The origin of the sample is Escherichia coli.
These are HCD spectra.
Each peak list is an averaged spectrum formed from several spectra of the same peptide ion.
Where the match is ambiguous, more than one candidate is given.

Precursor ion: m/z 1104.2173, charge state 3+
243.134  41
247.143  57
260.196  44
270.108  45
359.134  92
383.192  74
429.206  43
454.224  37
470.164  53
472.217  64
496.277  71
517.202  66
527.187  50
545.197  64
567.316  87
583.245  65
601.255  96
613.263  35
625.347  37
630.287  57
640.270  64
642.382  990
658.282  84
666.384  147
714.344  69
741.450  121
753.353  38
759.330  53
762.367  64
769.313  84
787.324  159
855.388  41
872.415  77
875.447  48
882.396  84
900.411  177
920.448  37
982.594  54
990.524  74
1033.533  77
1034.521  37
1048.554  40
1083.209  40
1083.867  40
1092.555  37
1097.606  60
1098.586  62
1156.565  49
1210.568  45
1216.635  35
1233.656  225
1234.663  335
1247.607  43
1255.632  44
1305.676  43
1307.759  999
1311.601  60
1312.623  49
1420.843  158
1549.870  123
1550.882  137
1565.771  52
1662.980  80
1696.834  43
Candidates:
#1 FVLSN[+0.9840]GHGSM[+15.9949]LIYSLLHLTGYDLPM[+15.9949]EELK 0.90
Molecular formula: C150H232N34O46S2
Intensity explained: 13%
Backbone bonds with an ion: 7 of 28
Protein match: Transketolase 1 (tktA, P27302)
Position in protein: 60-88
Organism: Escherichia coli
Residues the ladder does not order: F1-V2, L3-S9, M10-L18, G20-D22, P24-E27, L28-K29
Ion assignments: 900.411 b9, 882.396 b9-18, 872.415 a9, 762.367 y6, 1311.601 y11, 247.143 b2, 1312.623 y11+i, 875.447 y7, 1210.568 y10, 1255.632 b12-18, 260.196 y2, 1247.607 y11-64, 753.353 b14-18^2